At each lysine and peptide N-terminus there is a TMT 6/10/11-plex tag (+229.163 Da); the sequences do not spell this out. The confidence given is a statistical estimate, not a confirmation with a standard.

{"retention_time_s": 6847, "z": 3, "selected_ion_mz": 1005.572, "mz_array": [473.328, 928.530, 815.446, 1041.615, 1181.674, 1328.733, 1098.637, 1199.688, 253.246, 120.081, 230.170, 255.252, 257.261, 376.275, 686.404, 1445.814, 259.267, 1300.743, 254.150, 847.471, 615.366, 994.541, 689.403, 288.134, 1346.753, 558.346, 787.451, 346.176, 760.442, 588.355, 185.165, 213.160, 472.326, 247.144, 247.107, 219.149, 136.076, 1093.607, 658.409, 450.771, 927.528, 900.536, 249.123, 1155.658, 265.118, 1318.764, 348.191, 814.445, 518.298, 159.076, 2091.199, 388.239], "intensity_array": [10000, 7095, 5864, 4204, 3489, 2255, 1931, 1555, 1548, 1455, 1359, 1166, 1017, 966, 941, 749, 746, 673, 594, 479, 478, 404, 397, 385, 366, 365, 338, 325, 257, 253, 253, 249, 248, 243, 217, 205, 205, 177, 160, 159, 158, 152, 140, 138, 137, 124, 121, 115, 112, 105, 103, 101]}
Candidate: GTGLGAEIIGTFVLVYTVFSATDPK
Confidence: 0.50
Could also be: GSALGAEIIGTFVLVYTVFSATDPK (0.45)
Precursor neutral mass: 3013.694 Da
Peaks accounted for, taking the likeliest candidate: 376.28 -> y1 | 473.33 -> y2 | 588.36 -> y3 | 689.40 -> y4 | 760.44 -> y5 | 847.47 -> y6 | 994.54 -> y7 | 1093.61 -> y8 | 388.24 -> b2 | 558.35 -> b4 | 615.37 -> b5 | 686.40 -> b6 | 815.45 -> b7 | 928.53 -> b8 | 1041.62 -> b9 | 1098.64 -> b10 | 1199.69 -> b11 | 1346.75 -> b12 | 1445.81 -> b13 | 1181.67 -> b11-18 | 1328.73 -> b12-18 | 658.41 -> a6 | 787.45 -> a7 | 900.54 -> a8 | 1318.76 -> a12 | 159.08 -> internal-TG | 185.17 -> internal-VL-28 | 213.16 -> internal-VL | 219.15 -> internal-FV-28 | 247.11 -> internal-YT-18 | 247.14 -> internal-FV | 249.12 -> internal-TF | 265.12 -> internal-YT | 348.19 -> internal-TFV | 120.08 -> Imm-F | 136.08 -> Imm-Y | 230.17 -> cleaved tag

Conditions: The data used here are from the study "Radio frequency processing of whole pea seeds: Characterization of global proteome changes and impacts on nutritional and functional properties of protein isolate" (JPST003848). Species sampled: Lathyrus oleraceus subsp. oleraceus. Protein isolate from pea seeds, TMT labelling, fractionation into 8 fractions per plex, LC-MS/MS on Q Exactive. Recorded for this sample: material: seed protein isolate. enzyme=trypsin. Spectrometer: Q Exactive.